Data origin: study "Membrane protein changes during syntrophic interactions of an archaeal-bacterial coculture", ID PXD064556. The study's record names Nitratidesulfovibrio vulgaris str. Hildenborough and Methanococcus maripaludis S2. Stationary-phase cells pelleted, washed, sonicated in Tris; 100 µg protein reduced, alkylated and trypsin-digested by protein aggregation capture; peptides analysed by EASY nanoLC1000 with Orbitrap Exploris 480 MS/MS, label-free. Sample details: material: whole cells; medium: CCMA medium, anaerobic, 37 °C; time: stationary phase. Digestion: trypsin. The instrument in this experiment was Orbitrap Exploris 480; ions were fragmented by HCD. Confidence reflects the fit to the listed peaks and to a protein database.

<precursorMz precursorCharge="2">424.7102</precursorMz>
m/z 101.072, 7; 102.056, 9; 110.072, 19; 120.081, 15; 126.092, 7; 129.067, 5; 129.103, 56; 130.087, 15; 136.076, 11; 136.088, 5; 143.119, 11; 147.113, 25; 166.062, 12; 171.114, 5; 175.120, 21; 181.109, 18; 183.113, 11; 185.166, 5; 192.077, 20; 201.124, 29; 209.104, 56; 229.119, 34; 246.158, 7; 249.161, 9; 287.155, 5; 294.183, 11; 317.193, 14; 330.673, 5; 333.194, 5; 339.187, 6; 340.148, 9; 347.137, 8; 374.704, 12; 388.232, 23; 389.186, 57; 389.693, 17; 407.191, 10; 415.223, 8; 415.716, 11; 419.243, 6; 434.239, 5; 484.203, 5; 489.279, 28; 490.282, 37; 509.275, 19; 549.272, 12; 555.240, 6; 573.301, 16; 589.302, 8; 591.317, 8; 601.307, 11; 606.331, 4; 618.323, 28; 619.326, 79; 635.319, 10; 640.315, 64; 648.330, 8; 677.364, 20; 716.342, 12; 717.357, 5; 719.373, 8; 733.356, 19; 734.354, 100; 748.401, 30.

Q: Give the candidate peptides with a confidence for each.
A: AHMSQFK [0.99]

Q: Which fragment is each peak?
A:
y5	640.32
b2	209.10
y1-H2O	129.10
y1	147.11
Imm-H	110.07
y4	509.28
a2	181.11
y1-NH3	130.09
Imm-F	120.08
y2	294.18
b3	340.15
int(MSQ)	347.14
Imm-Q	101.07
b5	555.24
int(HMSQ)	484.20
Probable co-eluting peptide: VAKDTWK [z=2] - b2 171.11, y2 333.19, y3 434.24, y4 549.27, y5 677.36, y6 748.40